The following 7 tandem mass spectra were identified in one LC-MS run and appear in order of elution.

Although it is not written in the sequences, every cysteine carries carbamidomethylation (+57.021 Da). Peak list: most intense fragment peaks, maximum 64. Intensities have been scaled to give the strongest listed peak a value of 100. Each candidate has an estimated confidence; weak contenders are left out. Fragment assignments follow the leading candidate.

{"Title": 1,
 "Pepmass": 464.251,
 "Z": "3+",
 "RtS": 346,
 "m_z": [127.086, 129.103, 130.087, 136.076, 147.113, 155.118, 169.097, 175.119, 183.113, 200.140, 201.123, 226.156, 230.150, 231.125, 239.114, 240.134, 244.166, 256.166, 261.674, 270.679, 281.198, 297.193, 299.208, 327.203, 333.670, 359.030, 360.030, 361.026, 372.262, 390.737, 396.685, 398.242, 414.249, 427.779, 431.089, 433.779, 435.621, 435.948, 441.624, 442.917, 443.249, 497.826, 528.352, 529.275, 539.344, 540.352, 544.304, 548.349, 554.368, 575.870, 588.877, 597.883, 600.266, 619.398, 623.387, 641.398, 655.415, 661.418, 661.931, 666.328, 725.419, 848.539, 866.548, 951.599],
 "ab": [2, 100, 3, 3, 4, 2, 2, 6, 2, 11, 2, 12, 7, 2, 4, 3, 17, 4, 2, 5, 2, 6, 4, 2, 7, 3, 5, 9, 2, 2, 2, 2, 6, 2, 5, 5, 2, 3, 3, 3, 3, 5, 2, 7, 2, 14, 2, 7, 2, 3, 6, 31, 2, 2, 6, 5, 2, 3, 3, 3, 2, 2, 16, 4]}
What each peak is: 175.119 = y1 +R, 414.249 = y4 +APA, 529.275 = y5 +D, 666.328 = y6 +H, 333.670 = y6++, 544.304 = y10++, 725.419 = b6, 661.418 = b6-CH4SO, 442.917 = precursor-CH4SO+++, 443.249 = precursor-CH4SO+++ isotope
Call: M(ox)RPPVKHDAPAR
P(correct): 0.90
Theoretical neutral mass: 1389.7299 Da
Intensity explained: 10%
Order not fixed by the main ion series: M1-R2, P3-K6, A9-A11

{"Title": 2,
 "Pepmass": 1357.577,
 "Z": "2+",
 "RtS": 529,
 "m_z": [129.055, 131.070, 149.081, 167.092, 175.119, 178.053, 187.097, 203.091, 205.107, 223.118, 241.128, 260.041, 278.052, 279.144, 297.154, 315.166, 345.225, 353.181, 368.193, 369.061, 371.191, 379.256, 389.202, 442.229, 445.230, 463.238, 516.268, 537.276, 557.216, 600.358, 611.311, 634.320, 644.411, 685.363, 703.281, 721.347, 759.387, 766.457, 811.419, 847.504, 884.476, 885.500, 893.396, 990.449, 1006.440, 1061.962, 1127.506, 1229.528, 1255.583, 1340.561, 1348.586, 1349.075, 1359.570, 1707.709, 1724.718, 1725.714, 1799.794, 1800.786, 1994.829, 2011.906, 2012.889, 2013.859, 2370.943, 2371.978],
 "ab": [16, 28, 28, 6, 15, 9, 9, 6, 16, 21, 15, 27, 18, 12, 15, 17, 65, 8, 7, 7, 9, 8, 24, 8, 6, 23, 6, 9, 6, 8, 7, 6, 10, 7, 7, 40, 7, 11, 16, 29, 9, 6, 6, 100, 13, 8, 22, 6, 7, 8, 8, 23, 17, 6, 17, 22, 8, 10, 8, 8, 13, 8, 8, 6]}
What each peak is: 175.119 = y1 +R, 345.225 = y3 +GL, 634.320 = y6 +SSD, 721.347 = y7 +S, 893.396 = y9 +GD, 990.449 = y10 +P, 1127.506 = y11 +H, 1799.794 = y17, 1006.440 = y19++ +PD, 1724.718 = b16, 1994.829 = y19-NH3, 1061.962 = y20-NH3++, 557.216 = b6-H2O, 1348.586 = precursor-H2O++, 1349.075 = precursor-NH3++, 1725.714 = b16 isotope, 1800.786 = y17 isotope
Call: GAESTEQPDNSNQTQHPGDSSSDGLR
P(correct): 0.90
Theoretical neutral mass: 2713.1448 Da
Intensity explained: 40%
Order not fixed by the main ion series: G1-Q7, P8-D9, N10-Q15, G18-D19, S21-D23, G24-L25

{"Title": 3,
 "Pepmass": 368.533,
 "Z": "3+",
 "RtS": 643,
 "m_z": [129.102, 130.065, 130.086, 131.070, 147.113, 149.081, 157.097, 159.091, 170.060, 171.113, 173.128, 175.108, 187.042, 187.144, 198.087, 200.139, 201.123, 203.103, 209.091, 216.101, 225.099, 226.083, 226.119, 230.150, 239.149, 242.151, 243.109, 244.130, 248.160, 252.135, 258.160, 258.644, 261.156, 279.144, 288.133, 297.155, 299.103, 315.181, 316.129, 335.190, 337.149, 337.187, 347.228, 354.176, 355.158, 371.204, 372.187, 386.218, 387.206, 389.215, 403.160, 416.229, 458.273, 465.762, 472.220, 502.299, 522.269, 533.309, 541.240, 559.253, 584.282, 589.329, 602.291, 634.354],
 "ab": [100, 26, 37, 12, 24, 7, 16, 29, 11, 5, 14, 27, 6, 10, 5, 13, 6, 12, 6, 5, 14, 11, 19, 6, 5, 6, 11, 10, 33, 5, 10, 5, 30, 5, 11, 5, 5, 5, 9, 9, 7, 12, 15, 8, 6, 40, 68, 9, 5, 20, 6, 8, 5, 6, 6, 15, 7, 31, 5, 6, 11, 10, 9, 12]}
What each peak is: 147.113 = y1 +K, 261.156 = y2 +N, 389.215 = y3 +Q, 502.299 = y4 +L, 589.329 = y5 +S, 200.139 = b2 +AK, 386.218 = b3 +W, 602.291 = b5 +ES, 129.102 = y1-H2O, 130.086 = y1-NH3, 244.130 = y2-NH3, 371.204 = y3-H2O, 372.187 = y3-NH3, 584.282 = b5-H2O, 403.160 = internal WES, 159.091 = W immonium
Call: AKWESLQNK
P(correct): 0.99
Theoretical neutral mass: 1102.5771 Da
Intensity explained: 47%
Order not fixed by the main ion series: A1-K2

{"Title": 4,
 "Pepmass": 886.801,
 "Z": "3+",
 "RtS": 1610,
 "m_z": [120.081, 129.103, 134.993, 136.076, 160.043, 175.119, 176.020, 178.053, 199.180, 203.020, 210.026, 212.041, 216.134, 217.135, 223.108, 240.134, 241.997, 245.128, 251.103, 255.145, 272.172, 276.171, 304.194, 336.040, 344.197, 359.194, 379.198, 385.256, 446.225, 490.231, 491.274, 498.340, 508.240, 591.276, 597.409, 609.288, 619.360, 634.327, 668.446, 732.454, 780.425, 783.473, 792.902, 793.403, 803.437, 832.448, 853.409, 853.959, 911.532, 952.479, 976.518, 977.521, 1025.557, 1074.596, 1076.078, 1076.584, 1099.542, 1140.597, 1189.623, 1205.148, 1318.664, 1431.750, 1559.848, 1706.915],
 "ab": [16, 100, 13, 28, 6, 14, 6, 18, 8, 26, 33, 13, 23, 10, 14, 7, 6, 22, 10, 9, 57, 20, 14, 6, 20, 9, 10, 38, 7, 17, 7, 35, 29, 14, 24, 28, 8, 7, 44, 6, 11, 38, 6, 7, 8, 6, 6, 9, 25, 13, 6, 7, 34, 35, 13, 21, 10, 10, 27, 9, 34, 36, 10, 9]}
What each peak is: 175.119 = y1 +R, 272.172 = y2 +P, 385.256 = y3 +I, 498.340 = y4 +I, 597.409 = y5 +V, 668.446 = y6 +A, 783.473 = y7 +D, 911.532 = y8 +Q, 1074.596 = y9 +Y, 1189.623 = y10 +D, 1318.664 = y11 +E, 1431.750 = y12 +L, 1559.848 = y13 +K, 780.425 = y13++, 1706.915 = y14 +F, 853.959 = y14++, 1025.557 = y17++ +PFV, 1076.078 = y18++ +T, 1140.597 = y19++ +E, 803.437 = y20+++ +K, 832.448 = y21+++ +S, 251.103 = b2 +YS, 379.198 = b3 +K, 508.240 = b4 +E, 609.288 = b5 +T, 853.409 = b7 +PF, 952.479 = b8 +V, 1099.542 = b9 +F, 792.902 = b13++, 255.145 = y2-NH3, 490.231 = b4-H2O, 591.276 = b5-H2O, 223.108 = a2, 216.134 = internal SK, 217.135 = internal PF-CO, 245.128 = internal PF, 276.171 = internal FK, 344.197 = internal PFV, 359.194 = internal KET, 446.225 = internal SKET, 619.360 = internal PFVFK, 120.081 = F immonium, 136.076 = Y immonium, 793.403 = b13++ isotope, 1076.584 = y18++ isotope
Call: YSKETPFVFKLEDYQDAVIIPR
P(correct): 0.99
Theoretical neutral mass: 2657.3741 Da
Intensity explained: 75%
Order not fixed by the main ion series: P6-F7

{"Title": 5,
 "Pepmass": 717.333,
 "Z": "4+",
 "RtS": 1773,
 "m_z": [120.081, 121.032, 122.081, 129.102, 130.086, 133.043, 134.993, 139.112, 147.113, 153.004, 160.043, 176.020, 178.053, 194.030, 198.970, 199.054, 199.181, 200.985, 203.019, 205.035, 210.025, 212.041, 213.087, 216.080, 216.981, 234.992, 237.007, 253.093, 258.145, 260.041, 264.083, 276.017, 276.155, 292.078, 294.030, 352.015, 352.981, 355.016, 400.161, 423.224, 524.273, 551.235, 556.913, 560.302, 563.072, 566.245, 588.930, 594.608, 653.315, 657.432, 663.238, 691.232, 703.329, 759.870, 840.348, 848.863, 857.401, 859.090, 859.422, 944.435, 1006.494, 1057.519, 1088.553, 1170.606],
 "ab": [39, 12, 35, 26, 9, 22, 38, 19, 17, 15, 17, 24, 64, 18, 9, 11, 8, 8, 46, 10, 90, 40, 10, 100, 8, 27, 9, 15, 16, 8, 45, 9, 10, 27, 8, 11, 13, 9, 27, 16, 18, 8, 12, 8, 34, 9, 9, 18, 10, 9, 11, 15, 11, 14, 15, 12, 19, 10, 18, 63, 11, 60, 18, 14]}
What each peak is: 147.113 = y1 +K, 276.155 = y2 +E, 423.224 = y3 +F, 524.273 = y4 +T, 653.315 = y5 +E, 857.401 = y7 +GF, 944.435 = y8 +S, 1057.519 = y9 +I, 1170.606 = y10 +L, 1088.553 = y19++, 859.090 = y22+++ +FDH, 292.078 = b2 +CM, 691.232 = b5 +FDH, 848.863 = b14++, 566.245 = b14+++, 129.102 = y1-H2O, 130.086 = y1-NH3, 258.145 = y2-H2O, 840.348 = b14-NH3++, 133.043 = a1, 264.083 = a2, 663.238 = a5, 400.161 = internal FDH, 120.081 = F immonium, 859.422 = y22+++ isotope
Call: CMFDHPDAEKTLNHLISGFETFEK
P(correct): 0.90
Theoretical neutral mass: 2865.3102 Da
Intensity explained: 40%
Order not fixed by the main ion series: C1-M2, F3-H5, P6-H14, G18-F19

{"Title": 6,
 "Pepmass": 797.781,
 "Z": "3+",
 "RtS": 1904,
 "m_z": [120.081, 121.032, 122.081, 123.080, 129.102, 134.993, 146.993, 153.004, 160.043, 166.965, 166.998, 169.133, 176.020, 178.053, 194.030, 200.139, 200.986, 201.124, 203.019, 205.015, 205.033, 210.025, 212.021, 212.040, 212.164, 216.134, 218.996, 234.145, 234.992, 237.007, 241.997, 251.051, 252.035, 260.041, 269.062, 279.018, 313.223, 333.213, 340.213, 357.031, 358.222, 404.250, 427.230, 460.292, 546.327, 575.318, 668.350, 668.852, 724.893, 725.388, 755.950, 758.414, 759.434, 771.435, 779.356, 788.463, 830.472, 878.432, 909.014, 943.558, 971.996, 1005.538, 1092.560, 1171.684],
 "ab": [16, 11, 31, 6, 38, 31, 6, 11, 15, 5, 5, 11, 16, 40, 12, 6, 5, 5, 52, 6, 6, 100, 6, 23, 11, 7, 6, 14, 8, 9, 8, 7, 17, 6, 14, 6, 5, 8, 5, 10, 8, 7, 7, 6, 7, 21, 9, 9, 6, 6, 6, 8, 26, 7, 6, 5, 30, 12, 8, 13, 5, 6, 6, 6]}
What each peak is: 234.145 = y2 +SK, 333.213 = y3 +V, 404.250 = y4 +A, 546.327 = y6 +AA, 759.434 = y9 +GGV, 830.472 = y10 +A, 943.558 = y11 +L, 909.014 = y19++, 200.139 = b2 +KA, 313.223 = b3 +L, 460.292 = b4 +F, 575.318 = b5 +D, 771.435 = b7 +PV, 1005.538 = b9 +SF, 668.350 = b12++ +SKD, 724.893 = b13++ +L, 129.102 = y1-H2O, 216.134 = y2-H2O, 120.081 = F immonium, 668.852 = b12++ isotope, 725.388 = b13++ isotope
Call: KALFDPVSFSKDLLAGGVAAAVSK
P(correct): 0.99
Theoretical neutral mass: 2390.3209 Da
Intensity explained: 30%
Order not fixed by the main ion series: K1-A2, P6-V7, S8-F9, S10-D12, G16-V18, S23-K24

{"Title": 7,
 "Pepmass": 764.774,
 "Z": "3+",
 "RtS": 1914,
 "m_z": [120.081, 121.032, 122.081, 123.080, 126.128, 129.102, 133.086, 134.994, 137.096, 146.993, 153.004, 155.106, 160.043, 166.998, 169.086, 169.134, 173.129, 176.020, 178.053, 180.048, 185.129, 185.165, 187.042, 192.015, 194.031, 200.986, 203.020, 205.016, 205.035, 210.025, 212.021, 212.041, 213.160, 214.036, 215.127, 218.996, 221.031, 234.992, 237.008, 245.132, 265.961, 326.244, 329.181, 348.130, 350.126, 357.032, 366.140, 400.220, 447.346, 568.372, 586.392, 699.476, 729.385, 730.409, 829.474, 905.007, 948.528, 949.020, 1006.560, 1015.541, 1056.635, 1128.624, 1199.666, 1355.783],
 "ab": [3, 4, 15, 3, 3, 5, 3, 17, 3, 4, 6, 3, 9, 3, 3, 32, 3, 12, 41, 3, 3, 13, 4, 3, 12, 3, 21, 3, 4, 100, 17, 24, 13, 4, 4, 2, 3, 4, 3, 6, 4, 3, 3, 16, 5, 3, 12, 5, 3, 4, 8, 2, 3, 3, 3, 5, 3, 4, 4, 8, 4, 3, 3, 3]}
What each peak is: 586.392 = y5, 699.476 = y6 +L, 1056.635 = y9 +EEV, 1355.783 = y12 +EAV, 905.007 = y16++, 948.528 = y17++ +S, 213.160 = b2 +VL, 326.244 = b3 +L, 129.102 = y1-H2O, 185.165 = a2
Call: VLLASPDLQEAVEEVLPTLKK
P(correct): 0.90
Theoretical neutral mass: 2291.2988 Da
Intensity explained: 11%
Order not fixed by the main ion series: V1-L2, P6-Q9, E10-V12, E13-V15, P17-K21

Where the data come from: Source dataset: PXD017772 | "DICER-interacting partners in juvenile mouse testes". Source organism: Mus musculus. Recorded for this sample: material: testis lysate; time: 17-18 days postpartum; treatment: anti-DICER immunoprecipitation; extract: immunoprecipitate, on-bead trypsin digest. Peptides were produced with trypsin as the protease. Instrument and fragmentation method: Q Exactive HF-X, HCD.